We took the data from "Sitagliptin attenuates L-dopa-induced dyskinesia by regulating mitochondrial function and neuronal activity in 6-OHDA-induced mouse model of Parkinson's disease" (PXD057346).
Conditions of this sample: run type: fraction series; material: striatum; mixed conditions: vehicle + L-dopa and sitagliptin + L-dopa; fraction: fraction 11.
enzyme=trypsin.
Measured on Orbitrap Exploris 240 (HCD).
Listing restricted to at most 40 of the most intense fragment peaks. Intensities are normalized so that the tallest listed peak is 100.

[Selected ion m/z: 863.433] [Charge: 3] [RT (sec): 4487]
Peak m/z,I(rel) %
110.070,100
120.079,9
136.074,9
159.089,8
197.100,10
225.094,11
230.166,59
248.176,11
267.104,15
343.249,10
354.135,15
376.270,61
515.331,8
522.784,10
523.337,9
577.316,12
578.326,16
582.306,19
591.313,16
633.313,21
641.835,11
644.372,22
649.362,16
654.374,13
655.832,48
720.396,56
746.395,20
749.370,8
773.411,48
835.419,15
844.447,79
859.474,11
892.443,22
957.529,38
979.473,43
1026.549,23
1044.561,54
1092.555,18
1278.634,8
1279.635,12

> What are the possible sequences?
(tmt)-ITAEEAISHEWISGN(deam)AASDK(tmt) (0.99)

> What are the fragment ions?
mz,ion
110.07,H immonium
159.09,W immonium
197.10,internal SH-CO
225.09,internal SH
230.17,tag ion
267.10,internal HE
343.25,b1
354.14,internal SHE
376.27,y1
515.33,b3
578.33,y3
582.31,b9-H2O++
591.31,b9++
644.37,b4
649.36,y4
655.83,b10++
720.40,y5
773.41,b5
835.42,y6
844.45,b6
892.44,y7
957.53,b7
979.47,y8
1026.55,b8-H2O
1044.56,b8
1092.56,y9
1278.63,y10
1279.64,y10 isotope